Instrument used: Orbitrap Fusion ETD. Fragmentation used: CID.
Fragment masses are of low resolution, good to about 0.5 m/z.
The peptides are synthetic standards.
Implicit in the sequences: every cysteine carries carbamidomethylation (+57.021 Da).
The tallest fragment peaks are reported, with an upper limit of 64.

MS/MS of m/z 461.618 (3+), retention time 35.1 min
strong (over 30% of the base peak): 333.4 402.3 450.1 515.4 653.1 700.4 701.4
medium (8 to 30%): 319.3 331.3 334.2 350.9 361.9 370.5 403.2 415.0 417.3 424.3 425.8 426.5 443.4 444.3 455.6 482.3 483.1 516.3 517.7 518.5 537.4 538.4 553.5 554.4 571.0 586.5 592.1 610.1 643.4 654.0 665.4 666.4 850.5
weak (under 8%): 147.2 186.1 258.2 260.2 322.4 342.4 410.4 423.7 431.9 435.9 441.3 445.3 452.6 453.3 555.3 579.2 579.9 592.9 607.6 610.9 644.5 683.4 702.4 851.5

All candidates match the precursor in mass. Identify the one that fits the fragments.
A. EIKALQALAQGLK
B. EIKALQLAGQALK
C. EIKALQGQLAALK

Chosen: C (EIKALQGQLAALK). The counts of b and y ions that match are 12 for A, 12 for B and 17 for C.

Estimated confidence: confident
Explained peaks: 147.2 [y1]; 186.1 [b3(2+)]; 258.2 [y5(2+)]; 260.2 [y2]; 322.4 [y6(2+)]; 331.3 [y3]; 333.4 [b6-18(2+)]; 350.9 [y7(2+)]; 361.9 [b7-18(2+)]; 402.3 [y4]; 403.2 [y4 iso1]; 415.0 [y8(2+)]; 424.3 [b4-18]; 425.8 [b8-18(2+)]; 482.3 [b9-18(2+)]; 515.4 [y5]; 516.3 [y5 iso1]; 537.4 [b5-18]; 538.4 [b5-18 iso1]; 553.5 [b11-18(2+)]; 571.0 [y11(2+)]; 610.1 [b12-18(2+)]; 643.4 [y6]; 644.5 [y6 iso1]; 665.4 [b6-18]; 666.4 [b6-18 iso1]; 683.4 [b6]; 700.4 [y7]; 701.4 [y7 iso1]; 850.5 [b8-18]